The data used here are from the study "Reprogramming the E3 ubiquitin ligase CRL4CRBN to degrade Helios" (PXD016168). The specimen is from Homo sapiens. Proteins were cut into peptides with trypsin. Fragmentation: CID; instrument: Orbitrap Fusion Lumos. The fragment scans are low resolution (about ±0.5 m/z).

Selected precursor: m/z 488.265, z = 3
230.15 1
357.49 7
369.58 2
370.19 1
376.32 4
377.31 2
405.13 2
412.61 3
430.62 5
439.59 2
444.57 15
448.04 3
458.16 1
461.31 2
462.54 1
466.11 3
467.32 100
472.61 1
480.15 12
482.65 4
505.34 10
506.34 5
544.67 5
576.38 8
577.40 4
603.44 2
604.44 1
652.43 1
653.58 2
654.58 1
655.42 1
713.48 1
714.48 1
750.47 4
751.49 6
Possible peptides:
1. (tmt)-MELM(ox)HAEK(tmt) (50%)
2. (tmt)-M(ox)ELMHAEK(tmt) (45%)
The fragments leave the site open.
From protein: U3 small nucleolar RNA-associated protein 6 homolog (UTP6, Q9NYH9)
Protein positions: 185-192
Protein's organism: Homo sapiens
Observed mass: 1461.773 Da
Identified fragments for the first candidate: 357.49: y4++, 376.32: y1, 430.62: y5++, 444.57: b5++, 480.15: b6++, 505.34: y2, 576.38: y3, 713.48: y4, 750.47: b4